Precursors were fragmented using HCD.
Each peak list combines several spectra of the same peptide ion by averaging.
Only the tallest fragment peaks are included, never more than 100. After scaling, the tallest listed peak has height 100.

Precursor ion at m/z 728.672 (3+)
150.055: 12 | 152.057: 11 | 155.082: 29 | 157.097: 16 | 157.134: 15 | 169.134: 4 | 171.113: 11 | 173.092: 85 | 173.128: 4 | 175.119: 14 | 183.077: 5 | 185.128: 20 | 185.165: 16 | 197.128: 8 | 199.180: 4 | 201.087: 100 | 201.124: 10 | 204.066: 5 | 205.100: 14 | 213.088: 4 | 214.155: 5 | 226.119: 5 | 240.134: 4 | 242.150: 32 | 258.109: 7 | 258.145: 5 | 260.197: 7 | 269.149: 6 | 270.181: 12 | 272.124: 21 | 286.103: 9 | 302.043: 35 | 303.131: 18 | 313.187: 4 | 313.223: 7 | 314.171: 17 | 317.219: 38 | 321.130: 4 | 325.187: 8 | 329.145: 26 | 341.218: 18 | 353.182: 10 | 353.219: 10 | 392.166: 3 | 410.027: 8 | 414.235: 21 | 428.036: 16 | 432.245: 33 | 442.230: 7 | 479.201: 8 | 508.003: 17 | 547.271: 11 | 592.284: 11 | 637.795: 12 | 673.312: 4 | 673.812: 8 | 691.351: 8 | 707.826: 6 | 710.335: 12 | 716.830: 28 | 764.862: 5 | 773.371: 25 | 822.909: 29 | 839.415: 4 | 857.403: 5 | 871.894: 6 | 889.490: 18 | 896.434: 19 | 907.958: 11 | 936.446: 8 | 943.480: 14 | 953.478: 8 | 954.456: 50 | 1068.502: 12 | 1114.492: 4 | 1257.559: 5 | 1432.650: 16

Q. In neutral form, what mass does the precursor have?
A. 2182.994 Da, i.e. (m/z − 1.00728) × 3.

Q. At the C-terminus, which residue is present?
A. Lysine, i.e. K.

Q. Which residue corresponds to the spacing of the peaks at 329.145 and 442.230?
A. A gap of 113.085 fits leucine or isoleucine (L/I), residue mass 113.084.

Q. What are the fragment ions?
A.
| m/z | ion |
|---|---|
| 260.197 | y(2) |
| 317.219 | y(3) |
| 432.245 | y(4) |
| 547.271 | y(5) |
| 710.335 | y(6) |
| 857.403 | y(7) |
| 954.456 | y(8) |
| 1068.502 | y(9) |
| 871.894 | y(15)(2+) |
| 201.087 | b(2) |
| 272.124 | b(3) |
| 329.145 | b(4) |
| 442.230 | b(5) |
| 414.235 | y(4)-18 |
| 936.446 | y(8)-18 |
| 637.795 | y(11)-98(2+) |
| 673.312 | y(12)-98(2+) |
| 1432.650 | y(13)-98 |
| 716.830 | y(13)-98(2+) |
| 773.371 | y(14)-98(2+) |
| 822.909 | y(15)-98(2+) |
| 907.958 | y(17)-98(2+) |
| 943.480 | y(18)-98(2+) |
| 183.077 | b(2)-18 |
| 173.092 | a(2) |
| 171.113 | GI internal |
| 173.128 | IS-28 internal |
| 201.124 | IS internal |
| 242.150 | AGI internal |
| 258.109 | EAG internal |
| 270.181 | GIV internal |
| 341.218 | AGIV internal |

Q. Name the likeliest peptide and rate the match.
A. AEAGIVISAS[Phospho]HNPFYDN[Deamidated]GIK [0.98]

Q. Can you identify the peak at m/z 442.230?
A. The annotation at m/z 442.230 is b(5), which stands for the first 5 residues (AEAGI), charge 1+.

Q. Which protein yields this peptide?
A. Phosphoglucosamine mutase (glmM, P31120), residues 93 to 112.

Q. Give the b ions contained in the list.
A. b2, b3, b4 and b5.